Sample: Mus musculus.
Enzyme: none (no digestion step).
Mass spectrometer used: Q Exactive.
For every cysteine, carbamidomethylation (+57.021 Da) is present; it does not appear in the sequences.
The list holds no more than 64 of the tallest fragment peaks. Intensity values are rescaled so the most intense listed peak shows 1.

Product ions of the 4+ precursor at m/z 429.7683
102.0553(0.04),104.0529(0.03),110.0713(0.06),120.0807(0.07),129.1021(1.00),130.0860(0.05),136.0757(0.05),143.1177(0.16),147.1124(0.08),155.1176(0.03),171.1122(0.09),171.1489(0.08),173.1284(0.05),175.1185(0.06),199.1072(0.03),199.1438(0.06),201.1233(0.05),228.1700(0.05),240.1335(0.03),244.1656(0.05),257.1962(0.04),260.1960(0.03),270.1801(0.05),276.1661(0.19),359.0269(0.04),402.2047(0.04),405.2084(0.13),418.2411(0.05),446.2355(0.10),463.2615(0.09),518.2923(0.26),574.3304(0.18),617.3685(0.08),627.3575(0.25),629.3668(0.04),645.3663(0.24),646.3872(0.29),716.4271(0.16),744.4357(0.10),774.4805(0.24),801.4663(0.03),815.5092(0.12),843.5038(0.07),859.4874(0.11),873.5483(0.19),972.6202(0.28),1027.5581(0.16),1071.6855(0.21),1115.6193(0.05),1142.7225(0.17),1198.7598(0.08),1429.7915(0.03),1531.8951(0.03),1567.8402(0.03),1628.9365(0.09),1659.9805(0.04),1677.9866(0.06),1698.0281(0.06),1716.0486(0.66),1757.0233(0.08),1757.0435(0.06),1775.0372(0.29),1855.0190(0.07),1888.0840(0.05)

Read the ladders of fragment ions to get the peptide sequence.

For the precursor at m/z 429.7683 in charge state 4+, the neutral mass is 1715.044 Da.

y-ion series, C-terminus onward, starting at 19.018 (water plus a proton):
y1 175.1185: +156.1007 = R
y2 276.1661: +101.0476 = T
y3 405.2084: +129.0423 = E
y4 518.2923: +113.0839 = L/I
y5 646.3872: +128.0949 = K
y6 774.4805: +128.0933 = K
y7 873.5483: +99.0678 = V
y8 972.6202: +99.0719 = V
y9 1071.6855: +99.0653 = V
y10 1142.7225: +71.0370 = A
The gap from the last y ion to the whole peptide (MH+) is 573.33, which corresponds to a stretch of undetermined residues

In the b series, reading runs from the N-terminus and begins at a proton (1.007):
b? 446.2355: +445.2282 = a stretch of undetermined residues
b? 574.3304: +128.0949 = K
b? 645.3663: +71.0359 = A
b? 744.4357: +99.0694 = V
b? 843.5038: +99.0681 = V
b? 1198.7598: +355.2560 = a stretch of undetermined residues

Reading, N- to C-terminus: [445.2282 Da]KAVVVKKLETR (unresolved stretches are given as masses). L = Leu or Ile.

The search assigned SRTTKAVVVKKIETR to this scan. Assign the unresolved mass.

The gap of 445.2282 is SRTT, calculated 445.228.
The whole peptide comes to 1715.042 Da, against 1715.044 measured.

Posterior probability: 99%
Labelled peaks:
| m/z | ion |
|---|---|
| 1716.0486 | prec |
| 646.3872 | y5 |
| 972.6202 | y8 |
| 518.2923 | y4 |
| 627.3575 | b6-H2O |
| 774.4805 | y6 |
| 645.3663 | b6 |
| 1071.6855 | y9 |
| 873.5483 | y7 |
| 276.1661 | y2 |
| 574.3304 | b5 |
| 1142.7225 | y10 |
| 405.2084 | y3 |
| 815.5092 | a8 |
| 446.2355 | b4 |
| 744.4357 | b7 |
| 1198.7598 | b11 |
| 617.3685 | a6 |
| 843.5038 | b8 |
| 175.1185 | y1 |
| 418.2411 | a4 |
| 270.1801 | int. AVV |
| 102.0553 | imm E |
| 629.3668 | y5-NH3 |